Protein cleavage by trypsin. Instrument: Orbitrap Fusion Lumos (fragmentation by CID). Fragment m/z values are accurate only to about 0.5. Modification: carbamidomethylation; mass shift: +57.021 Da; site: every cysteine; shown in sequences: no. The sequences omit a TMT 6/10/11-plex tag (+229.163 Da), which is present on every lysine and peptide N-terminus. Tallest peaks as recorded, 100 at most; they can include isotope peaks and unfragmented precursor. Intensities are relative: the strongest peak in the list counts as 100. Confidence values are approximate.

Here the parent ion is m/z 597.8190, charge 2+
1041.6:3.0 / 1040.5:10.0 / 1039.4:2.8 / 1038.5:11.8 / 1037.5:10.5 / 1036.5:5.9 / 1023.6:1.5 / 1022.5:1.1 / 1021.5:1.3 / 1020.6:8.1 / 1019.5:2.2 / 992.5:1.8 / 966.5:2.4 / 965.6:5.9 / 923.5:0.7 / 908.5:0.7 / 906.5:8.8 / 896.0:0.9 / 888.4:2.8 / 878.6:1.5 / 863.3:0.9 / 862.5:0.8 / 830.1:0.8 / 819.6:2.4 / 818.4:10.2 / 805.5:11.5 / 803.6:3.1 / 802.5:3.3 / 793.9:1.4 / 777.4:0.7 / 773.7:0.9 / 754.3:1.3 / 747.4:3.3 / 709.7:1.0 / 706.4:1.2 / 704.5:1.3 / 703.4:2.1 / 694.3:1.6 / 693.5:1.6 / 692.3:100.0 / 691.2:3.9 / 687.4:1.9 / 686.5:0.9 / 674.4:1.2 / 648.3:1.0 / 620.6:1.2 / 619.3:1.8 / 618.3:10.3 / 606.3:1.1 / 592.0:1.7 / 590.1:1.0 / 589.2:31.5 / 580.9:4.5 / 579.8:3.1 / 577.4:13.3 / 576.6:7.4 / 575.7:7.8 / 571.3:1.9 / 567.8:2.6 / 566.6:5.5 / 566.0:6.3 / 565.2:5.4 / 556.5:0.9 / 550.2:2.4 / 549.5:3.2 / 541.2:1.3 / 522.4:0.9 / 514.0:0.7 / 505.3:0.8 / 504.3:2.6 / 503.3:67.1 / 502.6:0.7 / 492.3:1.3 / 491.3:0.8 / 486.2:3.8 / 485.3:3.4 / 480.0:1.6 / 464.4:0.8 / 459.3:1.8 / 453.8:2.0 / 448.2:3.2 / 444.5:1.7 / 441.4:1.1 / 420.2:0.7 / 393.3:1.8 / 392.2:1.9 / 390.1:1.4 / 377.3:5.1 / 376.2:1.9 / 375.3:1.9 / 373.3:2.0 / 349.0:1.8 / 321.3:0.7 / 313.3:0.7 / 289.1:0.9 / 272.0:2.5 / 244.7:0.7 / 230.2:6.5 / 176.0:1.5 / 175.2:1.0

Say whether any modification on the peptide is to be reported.
None to report.

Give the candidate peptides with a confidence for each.
FAEDLTNR (high)

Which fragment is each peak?
y(3)-17: 373.3
b(1): 377.3
b(2): 448.2
y(4)-18: 485.3
y(4)-17: 486.2
y(4): 503.3
y(4) isotope: 504.3
a(3): 549.5
b(3): 577.4
prec-18^2: 589.2
y(5): 618.3
y(5) isotope: 619.3
b(4): 692.3
b(4) isotope: 693.5
y(6): 747.4
b(5): 805.5
y(7): 818.4
b(6)-18: 888.4
b(6): 906.5
b(7): 1020.6
b(7) isotope: 1021.5

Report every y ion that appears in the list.
y4, y5, y6 and y7.

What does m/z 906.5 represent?
m/z 906.5 is b(6): the first 6 residues (FAEDLT), charge 1+.

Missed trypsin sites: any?
None.

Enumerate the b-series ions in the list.
b1, b2, b3, b4, b5, b6 and b7.